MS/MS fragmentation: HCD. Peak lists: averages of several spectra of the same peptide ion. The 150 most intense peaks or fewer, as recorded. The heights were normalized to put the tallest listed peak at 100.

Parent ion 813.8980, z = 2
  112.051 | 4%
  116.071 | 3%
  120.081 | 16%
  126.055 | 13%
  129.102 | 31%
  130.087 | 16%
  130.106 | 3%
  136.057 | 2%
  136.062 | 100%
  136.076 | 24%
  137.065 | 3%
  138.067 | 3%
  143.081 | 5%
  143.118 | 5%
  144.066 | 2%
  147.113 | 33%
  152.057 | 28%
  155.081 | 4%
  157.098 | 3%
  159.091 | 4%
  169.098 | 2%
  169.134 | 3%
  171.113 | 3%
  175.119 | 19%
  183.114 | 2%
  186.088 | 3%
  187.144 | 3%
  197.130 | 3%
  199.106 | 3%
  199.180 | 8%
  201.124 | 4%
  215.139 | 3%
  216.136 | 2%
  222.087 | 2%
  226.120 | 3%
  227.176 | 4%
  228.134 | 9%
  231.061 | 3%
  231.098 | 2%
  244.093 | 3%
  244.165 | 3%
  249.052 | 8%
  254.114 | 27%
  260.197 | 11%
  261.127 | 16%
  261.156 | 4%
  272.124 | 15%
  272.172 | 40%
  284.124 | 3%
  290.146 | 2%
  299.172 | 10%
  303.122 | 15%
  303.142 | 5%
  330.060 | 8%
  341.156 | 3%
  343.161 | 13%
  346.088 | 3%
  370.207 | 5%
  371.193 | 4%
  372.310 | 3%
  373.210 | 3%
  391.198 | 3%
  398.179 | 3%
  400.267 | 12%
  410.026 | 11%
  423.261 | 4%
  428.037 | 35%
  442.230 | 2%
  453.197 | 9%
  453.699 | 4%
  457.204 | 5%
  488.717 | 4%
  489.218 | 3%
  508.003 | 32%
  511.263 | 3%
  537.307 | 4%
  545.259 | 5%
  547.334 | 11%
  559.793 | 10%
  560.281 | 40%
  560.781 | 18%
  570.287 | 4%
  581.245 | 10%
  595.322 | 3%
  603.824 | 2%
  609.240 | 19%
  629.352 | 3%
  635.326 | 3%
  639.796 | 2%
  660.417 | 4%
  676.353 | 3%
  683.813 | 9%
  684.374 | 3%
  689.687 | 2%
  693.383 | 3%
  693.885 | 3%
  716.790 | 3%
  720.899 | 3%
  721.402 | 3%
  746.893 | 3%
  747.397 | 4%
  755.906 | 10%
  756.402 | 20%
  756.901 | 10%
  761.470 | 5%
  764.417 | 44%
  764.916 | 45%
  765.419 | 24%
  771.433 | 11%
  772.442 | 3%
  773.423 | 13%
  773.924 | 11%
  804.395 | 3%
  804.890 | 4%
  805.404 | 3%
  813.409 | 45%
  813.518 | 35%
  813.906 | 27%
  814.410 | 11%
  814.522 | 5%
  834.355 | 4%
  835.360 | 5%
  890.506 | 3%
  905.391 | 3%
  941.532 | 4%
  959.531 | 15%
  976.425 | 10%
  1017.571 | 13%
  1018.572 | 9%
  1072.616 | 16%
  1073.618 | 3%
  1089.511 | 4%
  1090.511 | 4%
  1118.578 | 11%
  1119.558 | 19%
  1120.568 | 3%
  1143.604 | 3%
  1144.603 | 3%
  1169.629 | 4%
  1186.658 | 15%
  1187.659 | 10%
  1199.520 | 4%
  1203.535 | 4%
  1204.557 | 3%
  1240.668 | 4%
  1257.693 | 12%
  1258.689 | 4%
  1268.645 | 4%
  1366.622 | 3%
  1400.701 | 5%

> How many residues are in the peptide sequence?
Residue count: 13.

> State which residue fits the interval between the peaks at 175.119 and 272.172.
Observed difference: 97.053. Matching residue: proline (P). Residue mass: 97.053.

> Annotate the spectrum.
116.071: a1+; 120.081: immonium F; 144.066: b1+; 175.119: y1+; 254.114: b2-H2O+; 272.124: b2+; 272.172: y2+; 299.172: int ANL; 343.161: b3+; 400.267: y3+; 457.204: b4+; 547.334: y4+; 570.287: b5+; 660.417: y5+; 693.383: y12-H3PO4++; 693.885: y12-H3PO4++ 13C; 761.470: y6+; 764.916: prec-H3PO4++; 765.419: prec-H3PO4++ 13C; 804.890: prec-H2O++; 805.404: prec-H2O++ 13C; 813.906: prec++; 814.410: prec++ 13C; 890.506: y7+; 959.531: y8-H3PO4+; 1072.616: y9-H3PO4+; 1073.618: y9-H3PO4+ 13C; 1186.658: y10-H3PO4+; 1187.659: y10-H3PO4+ 13C

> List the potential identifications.
(ac)-TQANLS(ph)ETLFKPR
Match probability: 0.99
Lower-ranked matches: none close

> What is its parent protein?
Esterase FrsA (frsA, P04335), residues 2 to 14.

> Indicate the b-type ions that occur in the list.
b1, b2, b3, b4 and b5.

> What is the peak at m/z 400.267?
The peak at m/z 400.267 is y3+: the last 3 residues (KPR), charge 1+.

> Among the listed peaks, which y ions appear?
y1, y2, y3, y4, y5, y6 and y7.